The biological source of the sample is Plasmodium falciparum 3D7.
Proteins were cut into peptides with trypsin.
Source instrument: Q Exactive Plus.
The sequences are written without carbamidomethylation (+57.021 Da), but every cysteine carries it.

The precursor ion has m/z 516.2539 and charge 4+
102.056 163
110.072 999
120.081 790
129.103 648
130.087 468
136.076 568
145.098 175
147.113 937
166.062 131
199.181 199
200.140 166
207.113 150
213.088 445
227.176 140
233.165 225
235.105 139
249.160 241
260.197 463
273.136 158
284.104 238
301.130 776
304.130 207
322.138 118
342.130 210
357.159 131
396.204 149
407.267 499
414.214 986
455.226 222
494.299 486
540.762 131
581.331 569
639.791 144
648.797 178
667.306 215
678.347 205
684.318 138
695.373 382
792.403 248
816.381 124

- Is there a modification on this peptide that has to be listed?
  The answer is no.

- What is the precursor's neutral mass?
  2060.986 Da, from (m/z − 1.00728) × 4.

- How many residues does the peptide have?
  The peptide is 18 residues long.

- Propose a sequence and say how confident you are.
  1. IYHPDKNPDESANSSFIK (99%)

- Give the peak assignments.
  147.113 y1 +K | 260.197 y2 +I | 407.267 y3 +F | 494.299 y4 +S | 581.331 y5 +S | 695.373 y6 +N | 414.214 b3 +IYH | 540.762 b9++ | 648.797 b11++ +ES | 684.318 b12++ +A | 129.103 y1-H2O | 130.087 y1-NH3 | 678.347 y6-NH3 | 816.381 y15-NH3++ | 396.204 b3-H2O | 639.791 b11-H2O++ | 249.160 a2 | 213.088 int. PD | 273.136 int. YH-CO | 301.130 int. YH | 304.130 int. SSF-H2O | 322.138 int. SSF | 342.130 int. PDE | 455.226 int. PDKN | 667.306 int. PDKNPD | 102.056 imm(E) | 110.072 imm(H) | 120.081 imm(F) | 136.076 imm(Y)

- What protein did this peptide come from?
  DnaJ protein, putative (PF3D7_0919100, Q8I2W2), residues 79 to 96.

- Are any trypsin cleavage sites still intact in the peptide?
  Missed after K6; count 1.